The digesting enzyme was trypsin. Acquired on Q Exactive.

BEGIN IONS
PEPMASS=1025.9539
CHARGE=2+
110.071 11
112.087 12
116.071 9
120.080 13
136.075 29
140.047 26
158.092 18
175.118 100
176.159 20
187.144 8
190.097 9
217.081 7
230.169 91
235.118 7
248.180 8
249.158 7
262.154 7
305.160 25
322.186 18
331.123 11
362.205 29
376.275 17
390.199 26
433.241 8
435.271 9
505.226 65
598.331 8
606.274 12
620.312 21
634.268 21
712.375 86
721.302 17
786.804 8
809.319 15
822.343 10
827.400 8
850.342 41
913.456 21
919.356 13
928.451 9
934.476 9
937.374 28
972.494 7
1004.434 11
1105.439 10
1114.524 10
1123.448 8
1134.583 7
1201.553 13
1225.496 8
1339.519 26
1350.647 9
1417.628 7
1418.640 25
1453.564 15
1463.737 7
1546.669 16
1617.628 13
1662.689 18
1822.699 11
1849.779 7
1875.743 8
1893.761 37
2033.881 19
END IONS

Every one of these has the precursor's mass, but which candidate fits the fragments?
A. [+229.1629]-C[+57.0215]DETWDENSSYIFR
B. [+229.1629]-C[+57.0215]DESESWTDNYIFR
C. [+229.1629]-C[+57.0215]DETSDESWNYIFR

B, i.e. [+229.1629]-C[+57.0215]DESESWTDNYIFR.

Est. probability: 99%
Marked peaks:
- y1, 175.118
- y2, 322.186
- y3, 435.271
- y4, 598.331
- y5, 712.375
- y6, 827.400
- y7, 928.451
- y8, 1114.524
- y9, 1201.553
- y11, 1417.628
- y12, 1546.669
- b1, 390.199
- b2, 505.226
- b3, 634.268
- b4, 721.302
- b5, 850.342
- b6, 937.374
- b7, 1123.448
- b9, 1339.519
- b10, 1453.564
- y1-17, 158.092
- y2-17, 305.160
- y13-18^2, 822.343
- b6-18, 919.356
- b7-18, 1105.439
- a1, 362.205
- a3, 606.274
- internal ES, 217.081
- internal TDN, 331.123
- immonium R-17, 112.087
- immonium F, 120.080
- immonium Y, 136.075
- cleaved tag, 230.169